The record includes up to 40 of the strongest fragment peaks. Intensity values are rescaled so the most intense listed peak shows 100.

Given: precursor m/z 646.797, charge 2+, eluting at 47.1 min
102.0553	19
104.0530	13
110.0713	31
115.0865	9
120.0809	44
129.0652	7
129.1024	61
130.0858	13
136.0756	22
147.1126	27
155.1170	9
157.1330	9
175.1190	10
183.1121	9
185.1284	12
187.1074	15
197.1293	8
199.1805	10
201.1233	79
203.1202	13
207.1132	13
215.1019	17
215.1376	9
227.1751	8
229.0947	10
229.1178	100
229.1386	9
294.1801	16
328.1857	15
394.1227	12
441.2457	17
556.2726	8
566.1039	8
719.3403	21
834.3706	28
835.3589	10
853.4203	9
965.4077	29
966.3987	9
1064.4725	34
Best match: VEVMDYDFFK [99%]
Modifications: none
Monoisotopic mass: 1291.5795 Da
Backbone bonds with an ion: 8 of 9
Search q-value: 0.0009
Taxon: Pseudoramibacter alactolyticus
Fragment annotation:
102.0553	19 <imm(E)>
104.0530	13 <imm(M)>
110.0713	31 <unknown>
115.0865	9 <unknown>
120.0809	44 <imm(F)>
129.0652	7 <unknown>
129.1024	61 <y1-H2O>
130.0858	13 <y1-NH3>
136.0756	22 <imm(Y)>
147.1126	27 <y1>
155.1170	9 <unknown>
157.1330	9 <unknown>
175.1190	10 <unknown>
183.1121	9 <unknown>
185.1284	12 <unknown>
187.1074	15 <unknown>
197.1293	8 <unknown>
199.1805	10 <unknown>
201.1233	79 <a2>
203.1202	13 <unknown>
207.1132	13 <unknown>
215.1019	17 <unknown>
215.1376	9 <unknown>
227.1751	8 <unknown>
229.0947	10 <unknown>
229.1178	100 <b2>
229.1386	9 <unknown>
294.1801	16 <y2>
328.1857	15 <b3>
394.1227	12 <internal DYD>
441.2457	17 <y3>
556.2726	8 <y4>
566.1039	8 <unknown>
719.3403	21 <y5>
834.3706	28 <y6>
835.3589	10 <unknown>
853.4203	9 <unknown>
965.4077	29 <y7>
966.3987	9 <unknown>
1064.4725	34 <y8>

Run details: The study's record names Anaerostipes caccae and Pseudoramibacter alactolyticus. The sample: material: cells; time: mid-exponential phase. Enzyme: trypsin. MS instrument: Q Exactive | fragmentation: HCD.